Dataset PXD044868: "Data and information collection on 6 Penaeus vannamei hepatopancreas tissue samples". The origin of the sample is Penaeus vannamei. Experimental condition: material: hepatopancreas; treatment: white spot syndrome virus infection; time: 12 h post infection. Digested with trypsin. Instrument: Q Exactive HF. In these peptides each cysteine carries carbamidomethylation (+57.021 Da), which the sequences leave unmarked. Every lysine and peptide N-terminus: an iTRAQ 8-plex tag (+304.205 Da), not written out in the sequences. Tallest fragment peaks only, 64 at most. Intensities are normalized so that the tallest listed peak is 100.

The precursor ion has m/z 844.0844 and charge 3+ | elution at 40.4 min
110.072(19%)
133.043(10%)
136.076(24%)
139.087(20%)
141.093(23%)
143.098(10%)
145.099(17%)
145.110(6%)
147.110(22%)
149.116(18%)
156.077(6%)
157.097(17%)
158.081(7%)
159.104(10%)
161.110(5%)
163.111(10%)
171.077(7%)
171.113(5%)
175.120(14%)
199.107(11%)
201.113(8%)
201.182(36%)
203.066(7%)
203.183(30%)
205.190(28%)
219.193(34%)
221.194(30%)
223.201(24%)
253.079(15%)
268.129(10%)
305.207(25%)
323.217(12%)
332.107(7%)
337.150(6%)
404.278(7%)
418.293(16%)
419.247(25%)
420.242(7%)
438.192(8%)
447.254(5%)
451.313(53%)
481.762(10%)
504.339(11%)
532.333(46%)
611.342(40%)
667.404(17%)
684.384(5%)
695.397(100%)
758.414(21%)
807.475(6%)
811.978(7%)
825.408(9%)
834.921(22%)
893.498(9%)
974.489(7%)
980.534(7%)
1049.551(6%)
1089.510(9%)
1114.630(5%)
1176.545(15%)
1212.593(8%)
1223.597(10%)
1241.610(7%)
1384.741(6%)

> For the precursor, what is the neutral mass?
The m/z less the proton mass (1.00728), all multiplied by 3, is 2529.231 Da.

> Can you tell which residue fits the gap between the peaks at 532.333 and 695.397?
Gap: 163.064 | Match: tyrosine (Y) | Residue mass: 163.063

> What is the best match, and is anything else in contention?
NLYPTSCTLSDESFCK
Probability correct: 99%
Lower-ranked matches: none close

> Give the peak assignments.
Imm-C(cam) (133.04), Imm-Y (136.08), int. SDE (332.11), b1 (419.25), y1 (451.31), a2 (504.34), b2 (532.33), y2 (611.34), a3 (667.40), b3 (695.40), y3 (758.41), b5 (893.50), y5 (974.49), b6 (980.53), y6 (1089.51), y7 (1176.55), b8-H2O (1223.60), b8 (1241.61)

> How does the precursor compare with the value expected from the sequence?
The computed m/z is 844.0853; the error is therefore -1.1 ppm.

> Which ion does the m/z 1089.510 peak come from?
m/z 1089.510 is due to y6, that is, the last 6 residues (DESFCK), charge 1+.

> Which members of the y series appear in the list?
y1, y2, y3, y5, y6 and y7.